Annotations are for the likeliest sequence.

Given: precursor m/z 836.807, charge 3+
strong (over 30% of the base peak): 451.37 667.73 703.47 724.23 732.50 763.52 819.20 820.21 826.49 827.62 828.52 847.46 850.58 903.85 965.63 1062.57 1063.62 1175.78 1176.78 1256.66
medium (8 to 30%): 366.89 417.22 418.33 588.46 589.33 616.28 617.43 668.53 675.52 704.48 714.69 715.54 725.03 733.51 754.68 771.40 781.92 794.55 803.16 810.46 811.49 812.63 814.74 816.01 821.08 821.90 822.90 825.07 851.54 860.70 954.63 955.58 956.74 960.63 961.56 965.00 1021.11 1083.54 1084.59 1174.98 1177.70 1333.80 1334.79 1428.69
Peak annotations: y1 451.37; y3 675.52; y4 732.50; y4(2+) 366.89; y5 847.46; y6 960.63; y9 1333.80; y9(2+) 667.73; y10(2+) 724.23; y11(2+) 781.92; y13(2+) 903.85; b1 418.33; b4 703.47; b5 850.58; b7 1062.57; b8 1175.78; y2 or b3 588.46; b4 M+1 704.48; y4 M+1 733.51; b5 M+1 851.54; y6 M+1 961.56; b7 M+1 1063.62; b8 M+1 1176.78
First choice: (+304.21)-LGLDFPN(+0.98)LPYLIDGSHK(+304.21)
Est. probability: 0.98
Other candidates: none
Modified residues: a TMTpro tag on the N-terminus, deamidation on N7 and a TMTpro tag on K17
Elemental formula: C105[13C]14H184N22[15N]4O32
Share of listed intensity explained: 46%
Cleavages seen: 11 of 16
Precursor neutral mass: 2507.399 Da
Residues the ladder does not order: G2-D4, P9-L11, S15-H16

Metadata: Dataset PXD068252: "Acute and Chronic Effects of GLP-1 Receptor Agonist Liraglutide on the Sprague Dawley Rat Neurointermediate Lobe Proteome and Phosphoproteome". In terms of species, the sample is from Rattus norvegicus. Sample conditions: material: neurointermediate lobe of pituitary; strain: Sprague Dawley; fraction: 12. The sample was digested using trypsin. Measured on Orbitrap Fusion Lumos (CID). Expect fragment mass errors of up to 0.5 m/z.